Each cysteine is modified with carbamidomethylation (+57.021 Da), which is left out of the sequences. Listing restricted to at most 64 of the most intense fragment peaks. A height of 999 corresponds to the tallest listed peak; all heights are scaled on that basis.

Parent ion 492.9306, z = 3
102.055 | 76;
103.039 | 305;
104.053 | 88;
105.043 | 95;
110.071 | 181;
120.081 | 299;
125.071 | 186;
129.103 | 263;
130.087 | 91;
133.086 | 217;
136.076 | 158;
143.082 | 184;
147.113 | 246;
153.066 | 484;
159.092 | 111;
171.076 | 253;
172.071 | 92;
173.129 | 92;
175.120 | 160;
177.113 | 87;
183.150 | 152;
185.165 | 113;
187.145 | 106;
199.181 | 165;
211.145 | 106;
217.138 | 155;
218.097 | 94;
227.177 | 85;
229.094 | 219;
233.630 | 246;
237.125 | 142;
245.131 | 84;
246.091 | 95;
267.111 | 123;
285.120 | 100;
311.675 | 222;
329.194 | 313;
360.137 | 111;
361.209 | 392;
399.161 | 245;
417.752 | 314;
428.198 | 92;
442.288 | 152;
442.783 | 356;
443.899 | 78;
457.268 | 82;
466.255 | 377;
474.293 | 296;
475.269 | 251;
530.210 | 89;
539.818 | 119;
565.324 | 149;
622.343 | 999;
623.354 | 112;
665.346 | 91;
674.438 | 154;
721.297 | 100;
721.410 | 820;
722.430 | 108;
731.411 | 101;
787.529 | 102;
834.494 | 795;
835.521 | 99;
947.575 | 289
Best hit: [Acetyl]-AGNNMLLVGVHGPR
Confidence: confident
Close rivals: none
Modifications: acetylation on the N-terminus
Mass error: +2.2 ppm
Explained intensity: 63%
From protein: Filamin-A (FLNA, P21333)
Species: Homo sapiens
Residues the ladder does not order: A1-G2, G12-P13
Labelled peaks: imm M 104.053 | imm H 110.071 | a2 143.082 | b2-H2O 153.066 | b2 171.076 | internal GN 172.071 | y1 175.120 | internal LL-CO 199.181 | internal ML-CO 217.138 | internal NM-CO 218.097 | internal LL 227.177 | internal NN 229.094 | y4²⁺ 233.630 | internal ML 245.131 | internal NM 246.091 | b3-H2O 267.111 | b3 285.120 | y6²⁺ 311.675 | y3 329.194 | y7²⁺ 361.209 | b4 399.161 | y8²⁺ 417.752 | y4 466.255 | y9²⁺ 474.293 | b5 530.210 | y10²⁺ 539.818 | y5 565.324 | y6 622.343 | y7 721.410 | y8 834.494 | y9 947.575

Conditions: The sample originates from Homo sapiens. The proteins were cleaved with trypsin. Dissociation method: HCD.